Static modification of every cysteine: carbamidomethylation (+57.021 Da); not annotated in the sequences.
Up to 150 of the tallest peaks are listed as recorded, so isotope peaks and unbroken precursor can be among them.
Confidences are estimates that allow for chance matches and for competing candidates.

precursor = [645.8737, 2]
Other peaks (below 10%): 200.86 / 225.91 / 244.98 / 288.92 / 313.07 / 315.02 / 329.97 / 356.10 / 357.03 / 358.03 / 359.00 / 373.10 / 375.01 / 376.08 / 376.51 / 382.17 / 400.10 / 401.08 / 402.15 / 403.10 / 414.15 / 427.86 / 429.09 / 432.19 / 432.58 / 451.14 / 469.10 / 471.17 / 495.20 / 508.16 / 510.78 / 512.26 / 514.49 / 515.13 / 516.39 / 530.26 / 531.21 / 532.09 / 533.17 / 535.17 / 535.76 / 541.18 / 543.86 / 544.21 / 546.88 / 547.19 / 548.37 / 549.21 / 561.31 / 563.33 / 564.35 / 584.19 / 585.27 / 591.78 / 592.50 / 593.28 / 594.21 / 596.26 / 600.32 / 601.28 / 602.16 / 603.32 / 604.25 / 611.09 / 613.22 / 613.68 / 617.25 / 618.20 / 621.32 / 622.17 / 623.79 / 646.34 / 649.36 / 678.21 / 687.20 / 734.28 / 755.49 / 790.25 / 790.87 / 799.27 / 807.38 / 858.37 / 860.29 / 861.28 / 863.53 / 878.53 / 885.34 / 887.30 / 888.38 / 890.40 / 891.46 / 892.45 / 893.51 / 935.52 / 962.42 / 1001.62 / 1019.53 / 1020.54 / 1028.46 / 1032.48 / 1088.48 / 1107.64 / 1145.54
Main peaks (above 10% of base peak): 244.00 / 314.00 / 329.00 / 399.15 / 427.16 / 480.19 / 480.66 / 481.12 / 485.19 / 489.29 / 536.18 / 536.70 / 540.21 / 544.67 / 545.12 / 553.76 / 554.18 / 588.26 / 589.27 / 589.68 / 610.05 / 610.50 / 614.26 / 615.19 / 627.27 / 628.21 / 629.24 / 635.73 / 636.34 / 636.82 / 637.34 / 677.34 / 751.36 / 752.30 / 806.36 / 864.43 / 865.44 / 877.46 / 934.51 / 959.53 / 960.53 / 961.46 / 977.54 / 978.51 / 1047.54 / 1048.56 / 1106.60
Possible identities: {"IAEILHEAGLPK": "99%"}
Elemental formula: C59H99N15O17 | Calculated monoisotopic mass: 1289.7343 Da | Precursor error: -1.2 ppm | Explained intensity: 49% | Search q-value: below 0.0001 | Order taken from the database: P11-K12
Labelled peaks:
m/z 244.00: y2
m/z 414.15: y4
m/z 485.19: y5
m/z 614.26: y6
m/z 751.36: y7
m/z 376.08: y7^2
m/z 864.43: y8
m/z 977.54: y9
m/z 489.29: y9^2
m/z 1106.60: y10
m/z 553.76: y10^2
m/z 589.27: y11^2
m/z 314.00: b3
m/z 427.16: b4
m/z 540.21: b5
m/z 677.34: b6
m/z 806.36: b7
m/z 877.46: b8
m/z 934.51: b9
m/z 1047.54: b10
m/z 596.26: y6-H2O
m/z 734.28: y7-NH3
m/z 959.53: y9-H2O
m/z 960.53: y9-NH3
m/z 399.15: a4
m/z 512.26: a5
m/z 636.82: prec-H2O^2
m/z 541.18: b5 M+1
m/z 615.19: y6 M+1
m/z 678.21: b6 M+1
m/z 752.30: y7 M+1
m/z 807.38: b7 M+1
m/z 865.44: y8 M+1
m/z 878.53: b8 M+1
m/z 935.52: b9 M+1
m/z 978.51: y9 M+1
m/z 1048.56: b10 M+1
m/z 1107.64: y10 M+1

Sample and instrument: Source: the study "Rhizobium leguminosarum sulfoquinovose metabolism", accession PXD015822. The sample material stems from Rhizobium cf. leguminosarum. The peptides come from proteins digested with trypsin. Note that the data were acquired on LTQ Orbitrap Elite with CID fragmentation. Expect fragment mass errors of up to 0.5 m/z.